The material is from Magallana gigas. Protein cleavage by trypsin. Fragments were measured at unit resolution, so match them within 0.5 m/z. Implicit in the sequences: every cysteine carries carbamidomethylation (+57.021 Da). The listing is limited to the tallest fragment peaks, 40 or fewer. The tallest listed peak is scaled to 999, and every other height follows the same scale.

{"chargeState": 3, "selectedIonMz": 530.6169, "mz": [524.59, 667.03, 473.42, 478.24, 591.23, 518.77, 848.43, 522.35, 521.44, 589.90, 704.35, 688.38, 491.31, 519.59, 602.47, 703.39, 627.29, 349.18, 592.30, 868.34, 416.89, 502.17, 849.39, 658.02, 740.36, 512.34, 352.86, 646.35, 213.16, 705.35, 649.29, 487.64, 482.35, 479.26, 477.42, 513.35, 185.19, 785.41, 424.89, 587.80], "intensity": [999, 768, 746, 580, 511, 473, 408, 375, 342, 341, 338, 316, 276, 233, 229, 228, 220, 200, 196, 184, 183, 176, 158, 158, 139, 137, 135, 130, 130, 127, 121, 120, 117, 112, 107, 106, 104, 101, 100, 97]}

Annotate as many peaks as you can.
524.59 precursor-H2O³⁺; 667.03 y11²⁺; 473.42 y8²⁺; 478.24 y4; 591.23 y5; 704.35 y6; 491.31 b8-H2O²⁺; 602.47 y10²⁺; 627.29 b5-H2O; 349.18 y3; 592.30 y5 M+1; 416.89 y7²⁺; 658.02 y11-H2O²⁺; 740.36 b6-H2O; 352.86 y6²⁺; 705.35 y6 M+1; 479.26 y4 M+1

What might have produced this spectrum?
EKEEELKILESSR (confident, 99%)